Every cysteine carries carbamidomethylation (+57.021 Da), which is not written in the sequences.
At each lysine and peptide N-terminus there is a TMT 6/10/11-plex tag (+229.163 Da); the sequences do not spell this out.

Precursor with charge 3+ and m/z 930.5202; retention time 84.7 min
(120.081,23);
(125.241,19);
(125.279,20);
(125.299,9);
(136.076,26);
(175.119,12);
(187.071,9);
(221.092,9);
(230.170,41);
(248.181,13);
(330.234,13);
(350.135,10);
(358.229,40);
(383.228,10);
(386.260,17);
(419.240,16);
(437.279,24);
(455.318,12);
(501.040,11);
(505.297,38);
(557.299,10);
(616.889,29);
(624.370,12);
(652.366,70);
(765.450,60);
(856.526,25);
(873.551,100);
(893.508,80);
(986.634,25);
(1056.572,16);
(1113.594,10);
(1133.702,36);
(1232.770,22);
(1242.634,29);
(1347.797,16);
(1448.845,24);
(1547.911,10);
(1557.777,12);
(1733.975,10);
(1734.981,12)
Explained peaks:
175.119 y1
419.240 y3
873.551 y5
437.279 y5^2
986.634 y6
1133.702 y7
1232.770 y8
616.889 y8^2
1347.797 y9
1448.845 y10
1547.911 y11
1733.975 y13
358.229 b1
505.297 b2
652.366 b3
765.450 b4
893.508 b5
1056.572 b6
1113.594 b7
1242.634 b8
1557.777 b11
856.526 y5-NH3
330.234 a1
624.370 a3
187.071 internal GE
221.092 internal YG
350.135 internal YGE
455.318 internal PK
120.081 Imm-F
136.076 Imm-Y
230.170 intact tag
1734.981 y13 13C
Sequences that fit: {"QFFIQYGEVTDVFIPKPFR": 0.99}
Modifications: only the fixed ones
Formula: C130[13C]8H203N27[15N]2O32
Calculated mass: 2788.5358 Da
Intensity explained: 89%
Backbone bonds with an ion: 16 of 18
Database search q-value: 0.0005
Species: Gadus morhua
Observed mass: 2788.539 Da

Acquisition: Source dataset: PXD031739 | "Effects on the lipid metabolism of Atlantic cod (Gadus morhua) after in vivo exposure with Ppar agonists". Source organism: Gadus morhua. Sample details: material: liver. The digesting enzyme was trypsin. How were the spectra acquired? On Q Exactive, using HCD.